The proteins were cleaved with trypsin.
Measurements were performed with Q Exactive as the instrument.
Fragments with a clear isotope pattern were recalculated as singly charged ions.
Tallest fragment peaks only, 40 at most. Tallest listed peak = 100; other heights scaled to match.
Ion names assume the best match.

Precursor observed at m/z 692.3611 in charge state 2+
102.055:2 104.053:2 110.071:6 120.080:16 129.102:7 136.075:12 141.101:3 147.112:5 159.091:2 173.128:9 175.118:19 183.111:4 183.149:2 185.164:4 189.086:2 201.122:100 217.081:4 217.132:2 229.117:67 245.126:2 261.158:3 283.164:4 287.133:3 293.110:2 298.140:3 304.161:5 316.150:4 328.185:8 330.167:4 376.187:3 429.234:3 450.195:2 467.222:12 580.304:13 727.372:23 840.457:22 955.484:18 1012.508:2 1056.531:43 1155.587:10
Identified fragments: y1 +R at 175.118, y2 +E at 304.161, y3 +Y at 467.222, y4 +L at 580.304, y5 +F at 727.372, y6 +L at 840.457, y7 +D at 955.484, y8 +T at 1056.531, b2 +DL at 229.117, b3 +V at 328.185, b4 +T at 429.234, y2-17 at 287.133, y3-17 at 450.195, a2 at 201.122, internal-TD-28 at 189.086, internal-TD at 217.081, internal-LF at 261.158, internal-YE at 293.110, internal-VTD-18 at 298.140, internal-VTD at 316.150, internal-TDL at 330.167, internal-DLF at 376.187, immonium E at 102.055, immonium F at 120.080, immonium Y at 136.075
Candidates, best first: {"DLVTDLFLYER": "high"}
Modifications: none
Chemical formula: C64H98N14O20
Precursor error: -0.4 ppm
Intensity explained: 86%
Backbone bonds with an ion: 9 of 10
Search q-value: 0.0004